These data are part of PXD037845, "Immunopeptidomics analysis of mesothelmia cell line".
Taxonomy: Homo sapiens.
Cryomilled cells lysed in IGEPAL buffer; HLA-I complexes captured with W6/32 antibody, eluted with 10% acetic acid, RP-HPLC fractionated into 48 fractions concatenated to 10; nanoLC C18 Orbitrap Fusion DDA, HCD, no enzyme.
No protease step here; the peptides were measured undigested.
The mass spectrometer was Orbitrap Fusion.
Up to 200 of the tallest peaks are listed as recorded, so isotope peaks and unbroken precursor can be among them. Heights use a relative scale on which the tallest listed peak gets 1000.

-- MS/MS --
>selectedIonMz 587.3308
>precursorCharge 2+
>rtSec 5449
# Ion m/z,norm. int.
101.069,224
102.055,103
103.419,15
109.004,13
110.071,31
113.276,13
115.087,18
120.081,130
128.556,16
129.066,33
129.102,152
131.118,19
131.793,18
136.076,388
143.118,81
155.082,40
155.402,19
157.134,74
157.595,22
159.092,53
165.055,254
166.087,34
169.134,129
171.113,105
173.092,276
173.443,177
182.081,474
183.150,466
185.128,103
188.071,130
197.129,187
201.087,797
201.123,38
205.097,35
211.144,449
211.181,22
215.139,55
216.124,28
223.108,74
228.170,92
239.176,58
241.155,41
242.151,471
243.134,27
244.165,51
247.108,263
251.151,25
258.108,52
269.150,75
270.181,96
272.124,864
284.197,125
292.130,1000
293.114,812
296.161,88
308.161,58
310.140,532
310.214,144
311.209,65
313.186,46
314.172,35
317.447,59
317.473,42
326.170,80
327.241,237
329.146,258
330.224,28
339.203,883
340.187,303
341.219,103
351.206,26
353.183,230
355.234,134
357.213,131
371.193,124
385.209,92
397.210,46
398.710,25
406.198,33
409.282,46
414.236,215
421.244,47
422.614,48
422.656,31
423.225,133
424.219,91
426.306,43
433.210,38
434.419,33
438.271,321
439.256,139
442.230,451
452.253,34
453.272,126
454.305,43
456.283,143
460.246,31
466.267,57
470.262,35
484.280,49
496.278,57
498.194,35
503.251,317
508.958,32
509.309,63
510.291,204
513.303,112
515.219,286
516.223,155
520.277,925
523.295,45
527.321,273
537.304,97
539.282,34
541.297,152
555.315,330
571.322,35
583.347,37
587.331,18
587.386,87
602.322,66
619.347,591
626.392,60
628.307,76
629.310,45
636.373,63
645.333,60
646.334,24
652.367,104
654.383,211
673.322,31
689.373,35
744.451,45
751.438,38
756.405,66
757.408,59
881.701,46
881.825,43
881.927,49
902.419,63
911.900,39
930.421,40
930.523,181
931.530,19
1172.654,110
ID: AEALGIVPLQY
Assignment confidence: 99%
Mods: none; Error: +2.5 ppm; Matched intensity: 57%; Cleavages seen: 9 of 10; Residues whose order the peaks leave open: A1-E2
Assigned peaks:
- 102.055: imm. E
- 136.076: imm. Y
- 173.092: a(2)
- 182.081: y(1)
- 201.087: b(2)
- 242.151: int(ALG)
- 270.181: int(GIV)
- 272.124: b(3)
- 284.197: int(LGI)
- 292.130: y(2)-H2O
- 293.114: y(2)-NH3
- 296.161: int(EAL-H2O)
- 310.140: y(2)
- 310.214: int(IVP)
- 314.172: int(EAL)
- 339.203: int(PLQ)
- 355.234: int(ALGI)
- 357.213: a(4)
- 371.193: int(EALG)
- 385.209: b(4)
- 406.198: y(3)-NH3
- 414.236: a(5)
- 423.225: y(3)
- 424.219: b(5)-H2O
- 438.271: int(VPLQ)
- 442.230: b(5)
- 503.251: y(4)-NH3
- 520.277: y(4)
- 527.321: a(6)
- 537.304: b(6)-H2O
- 555.315: b(6)
- 587.331: precursor(2+)
- 602.322: y(5)-NH3
- 619.347: y(5)
- 626.392: a(7)
- 636.373: b(7)-H2O
- 654.383: b(7)
- 751.438: b(8)